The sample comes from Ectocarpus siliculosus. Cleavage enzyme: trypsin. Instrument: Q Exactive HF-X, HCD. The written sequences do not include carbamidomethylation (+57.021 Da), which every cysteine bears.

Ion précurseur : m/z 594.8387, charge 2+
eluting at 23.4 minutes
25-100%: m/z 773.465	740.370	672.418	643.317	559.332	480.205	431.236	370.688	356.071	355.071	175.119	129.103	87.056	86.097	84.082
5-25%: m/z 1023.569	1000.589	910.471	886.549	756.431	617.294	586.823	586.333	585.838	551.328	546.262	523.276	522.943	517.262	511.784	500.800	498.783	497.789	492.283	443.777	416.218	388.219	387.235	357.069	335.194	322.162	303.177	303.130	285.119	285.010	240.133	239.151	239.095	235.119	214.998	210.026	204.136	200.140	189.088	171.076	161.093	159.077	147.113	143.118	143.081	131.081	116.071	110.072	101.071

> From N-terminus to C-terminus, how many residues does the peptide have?
10 residues in total.

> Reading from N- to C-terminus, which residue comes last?
Arginine (R).

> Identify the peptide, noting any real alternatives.
STNLTLKQQR
Match confidence: confident

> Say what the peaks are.
y1 +R = 175.12; y2 +Q = 303.18; y3 +Q = 431.24; y4 +K = 559.33; y5 +L = 672.42; y6 +T = 773.47; y6++ = 387.24; y7 +L = 886.55; y7++ = 443.78; y8 +N = 1000.59; y8++ = 500.80; y9++ +T = 551.33; b2 +ST = 189.09; b3 +N = 303.13; b4 +L = 416.22; b5 +T = 517.26; y6-NH3 = 756.43; y8-NH3++ = 492.28; b2-H2O = 171.08; b3-H2O = 285.12; b9-H2O++ = 498.78; a2 = 161.09; a4 = 388.22; parent-H2O++ = 585.84; parent-NH3++ = 586.33; imm K-NH3 = 84.08; imm L/I = 86.10; imm N = 87.06; imm Q = 101.07

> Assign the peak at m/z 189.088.
The ion observed at m/z 189.088 is b2. It represents the first 2 residues (ST), charge 1+.

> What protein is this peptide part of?
Small ribosomal subunit protein bS18c (rps18, D1J7B6), residues 75 to 84.

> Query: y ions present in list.
y1, y2, y3, y4, y5, y6, y7, y8 and y9.